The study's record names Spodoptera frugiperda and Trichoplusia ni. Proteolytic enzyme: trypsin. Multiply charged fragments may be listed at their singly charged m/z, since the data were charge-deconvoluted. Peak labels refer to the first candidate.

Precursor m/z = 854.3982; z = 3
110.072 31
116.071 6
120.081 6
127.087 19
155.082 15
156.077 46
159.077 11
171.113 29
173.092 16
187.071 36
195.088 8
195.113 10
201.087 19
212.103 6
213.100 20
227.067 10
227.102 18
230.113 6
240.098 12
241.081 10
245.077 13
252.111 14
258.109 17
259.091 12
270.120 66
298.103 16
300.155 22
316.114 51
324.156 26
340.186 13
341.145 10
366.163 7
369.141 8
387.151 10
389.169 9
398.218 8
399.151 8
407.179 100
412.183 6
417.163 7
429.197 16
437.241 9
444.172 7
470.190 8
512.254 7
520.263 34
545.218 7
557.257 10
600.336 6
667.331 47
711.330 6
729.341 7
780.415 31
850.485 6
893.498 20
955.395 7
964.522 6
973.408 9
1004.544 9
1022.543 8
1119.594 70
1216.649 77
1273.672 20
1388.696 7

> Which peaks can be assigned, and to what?
156.08: y1 +H; 213.10: y2 +G; 270.12: y3 +G; 407.18: y4 +H; 520.26: y5 +I; 667.33: y6 +F; 780.42: y7 +L; 893.50: y8 +L; 1022.54: y9 +E; 1119.59: y10 +P; 1216.65: y11 +P; 1273.67: y12 +G; 1388.70: y13 +D; 171.11: b2 +IG; 300.16: b3 +E; 429.20: b4 +E; 557.26: b5 +Q; 729.34: b7 +TA; 973.41: b9 +ED; 195.09: y2-18; 252.11: y3-18; 389.17: y4-18; 711.33: b7-18; 955.40: b9-18; 127.09: int. GP-28; 155.08: int. GP; 159.08: int. GE-28; 173.09: int. TA; 187.07: int. GE; 195.11: int. PP; 201.09: int. AE; 212.10: int. QT-18; 227.07: int. ED-18; 227.10: int. PE; 230.11: int. QT; 240.10: int. EQ-18; 241.08: int. EE-18; 245.08: int. ED; 258.11: int. EQ; 259.09: int. EE; 298.10: int. GEE-18; 316.11: int. GEE; 324.16: int. PPE; 340.19: int. PEL; 369.14: int. EEQ-18; 387.15: int. EEQ; 398.22: int. FIH; 399.15: int. EDGP; 417.16: int. TAED; 437.24: int. PPEL; 444.17: int. GEEQ; 600.34: int. PELLF; 110.07: imm(H); 120.08: imm(F)

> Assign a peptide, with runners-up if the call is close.
IGEEQTAEDAEDGPPELLFIHGGH [0.99]

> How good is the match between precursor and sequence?
From the calculated m/z, 854.3979, an error of +0.4 ppm follows.